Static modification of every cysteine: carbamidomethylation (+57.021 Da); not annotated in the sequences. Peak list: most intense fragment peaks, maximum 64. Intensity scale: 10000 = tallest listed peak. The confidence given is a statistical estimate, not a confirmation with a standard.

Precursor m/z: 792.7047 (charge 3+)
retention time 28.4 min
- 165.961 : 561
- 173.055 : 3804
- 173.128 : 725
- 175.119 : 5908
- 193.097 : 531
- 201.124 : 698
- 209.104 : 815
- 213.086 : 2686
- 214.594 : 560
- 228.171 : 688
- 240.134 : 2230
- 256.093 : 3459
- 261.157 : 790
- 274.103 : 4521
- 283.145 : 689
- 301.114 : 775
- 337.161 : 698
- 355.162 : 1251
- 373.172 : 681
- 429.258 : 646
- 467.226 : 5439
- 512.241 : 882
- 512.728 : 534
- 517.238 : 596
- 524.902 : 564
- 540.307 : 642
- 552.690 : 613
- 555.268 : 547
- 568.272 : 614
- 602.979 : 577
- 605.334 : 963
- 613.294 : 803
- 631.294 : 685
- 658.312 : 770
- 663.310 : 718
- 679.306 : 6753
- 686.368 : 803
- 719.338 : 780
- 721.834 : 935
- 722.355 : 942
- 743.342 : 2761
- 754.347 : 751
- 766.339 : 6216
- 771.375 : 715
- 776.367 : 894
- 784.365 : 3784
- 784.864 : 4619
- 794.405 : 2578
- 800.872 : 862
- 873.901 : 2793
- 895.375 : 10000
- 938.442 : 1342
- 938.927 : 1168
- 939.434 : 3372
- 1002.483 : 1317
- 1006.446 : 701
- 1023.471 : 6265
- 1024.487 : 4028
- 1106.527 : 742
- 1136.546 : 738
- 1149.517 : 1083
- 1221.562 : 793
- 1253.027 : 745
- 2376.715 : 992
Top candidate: [Carbamyl]-ETVKEFYGENIKESPDYER (prob. 0.99)
Formula: C104H154N26O38
Precursor error: +0.2 ppm
Share of listed intensity explained: 57%
Protein match: Aldehyde dehydrogenase family 3 member A2 (ALDH3A2, P51648)
Taxon: Homo sapiens
Residues whose order the peaks leave open: K4-E5, F6-N10, P15-D16, Y17-E18
Peaks accounted for: 175.119: y(1); 467.226: y(3); 679.306: y(5); 766.339: y(6); 895.375: y(7); 1023.471: y(8); 512.241: y(8)^2; 1136.546: y(9); 873.901: y(14)^2; 1002.483: y(16)^2; 173.055: b(1); 274.103: b(2); 373.172: b(3); 1006.446: y(8)-17; 256.093: b(2)-18; 355.162: b(3)-18; 613.294: b(5)-17; 173.128: int(TV-28); 201.124: int(TV); 213.086: int(PD); 228.171: int(VK); 301.114: int(GEN)

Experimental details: The specimen is from Homo sapiens. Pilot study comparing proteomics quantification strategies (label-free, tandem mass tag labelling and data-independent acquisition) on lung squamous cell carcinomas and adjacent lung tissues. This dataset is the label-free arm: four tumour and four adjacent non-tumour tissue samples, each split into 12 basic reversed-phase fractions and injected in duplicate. The sample: material: lung tissue; clinical group: adjacent non-tumor lung; method: label-free LC-MS/MS, Q Exactive, basic reversed-phase fractionation; fraction: bRPLC fraction 03. Proteins were proteolysed with trypsin. Fragmentation = HCD.